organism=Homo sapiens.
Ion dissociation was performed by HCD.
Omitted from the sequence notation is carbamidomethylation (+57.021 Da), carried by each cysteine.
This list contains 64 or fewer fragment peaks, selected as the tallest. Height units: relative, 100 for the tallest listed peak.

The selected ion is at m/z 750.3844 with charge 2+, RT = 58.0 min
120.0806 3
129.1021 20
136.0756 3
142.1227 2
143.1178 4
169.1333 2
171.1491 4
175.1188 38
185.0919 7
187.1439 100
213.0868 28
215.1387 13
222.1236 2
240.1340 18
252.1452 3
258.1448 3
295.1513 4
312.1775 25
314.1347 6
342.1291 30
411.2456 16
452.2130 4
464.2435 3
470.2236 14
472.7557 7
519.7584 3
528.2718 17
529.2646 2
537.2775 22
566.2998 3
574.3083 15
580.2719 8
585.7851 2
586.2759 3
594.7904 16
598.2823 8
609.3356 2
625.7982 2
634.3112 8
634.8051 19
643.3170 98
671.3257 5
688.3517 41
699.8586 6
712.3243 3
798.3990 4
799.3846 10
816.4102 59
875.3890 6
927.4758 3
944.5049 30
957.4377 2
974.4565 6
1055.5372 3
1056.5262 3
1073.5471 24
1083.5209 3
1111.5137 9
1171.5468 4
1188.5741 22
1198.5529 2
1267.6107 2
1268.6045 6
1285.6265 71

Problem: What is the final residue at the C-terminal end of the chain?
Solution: Arginine, written R.

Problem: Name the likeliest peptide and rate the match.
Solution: TLPDEKQNYVHR (prob. 99%)

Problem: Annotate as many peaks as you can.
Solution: 136.0756 is imm Y; 175.1188 is y1; 185.0919 is internal PD-28; 187.1439 is a2; 213.0868 is internal PD; 215.1387 is b2; 240.1340 is internal EK-18; 258.1448 is internal EK; 295.1513 is y2-17; 312.1775 is y2; 342.1291 is internal PDE; 411.2456 is y3; 464.2435 is y7-17^2; 470.2236 is internal PDEK; 472.7557 is y7^2; 528.2718 is y8-18^2; 537.2775 is y8^2; 574.3083 is y4; 598.2823 is internal PDEKQ; 634.3112 is y10-18^2; 634.8051 is y10-17^2; 643.3170 is y10^2; 671.3257 is y5-17; 688.3517 is y5; 699.8586 is y11^2; 712.3243 is internal PDEKQN; 799.3846 is y6-17; 816.4102 is y6; 927.4758 is y7-17; 944.5049 is y7; 1055.5372 is y8-18; 1056.5262 is y8-17; 1073.5471 is y8; 1267.6107 is y10-18; 1268.6045 is y10-17; 1285.6265 is y10

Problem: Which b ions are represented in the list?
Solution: b2.

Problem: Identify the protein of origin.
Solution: ATP-dependent RNA helicase DDX1 (DDX1, Q92499), residues 591 to 602.